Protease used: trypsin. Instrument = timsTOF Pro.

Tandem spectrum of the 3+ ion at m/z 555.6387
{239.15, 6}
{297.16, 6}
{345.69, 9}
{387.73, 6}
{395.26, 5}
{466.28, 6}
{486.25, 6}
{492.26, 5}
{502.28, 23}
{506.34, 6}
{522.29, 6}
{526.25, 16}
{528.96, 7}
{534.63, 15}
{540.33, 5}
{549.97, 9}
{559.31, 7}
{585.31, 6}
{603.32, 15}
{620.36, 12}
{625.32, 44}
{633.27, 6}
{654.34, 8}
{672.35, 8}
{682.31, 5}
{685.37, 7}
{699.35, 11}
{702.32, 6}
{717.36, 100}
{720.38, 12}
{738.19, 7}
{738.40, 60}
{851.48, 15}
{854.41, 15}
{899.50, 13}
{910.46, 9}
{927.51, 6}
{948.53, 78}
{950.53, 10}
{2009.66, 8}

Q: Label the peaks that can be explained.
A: y4 at 526.25; y5 at 625.32; y6 at 738.40; y7 at 851.48; y8 at 948.53; b4 at 502.28; b5 at 603.32; b6 at 717.36; b8 at 927.51; y6-H2O at 720.38; b2-NH3 at 239.15; b5-H2O at 585.31; b6-H2O at 699.35; a8 at 899.50; prec-NH3 3+ at 549.97

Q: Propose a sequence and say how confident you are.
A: {"VRVM(ox)TNPLLVESYK": 0.99}

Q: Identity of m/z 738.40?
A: m/z 738.40 is identified as y6, representing the last 6 residues (LVESYK), charge 1+.

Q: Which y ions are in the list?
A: y4, y5, y6, y7 and y8.

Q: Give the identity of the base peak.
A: m/z 717.36: b6, the first 6 residues (VRVMTN), charge 1+.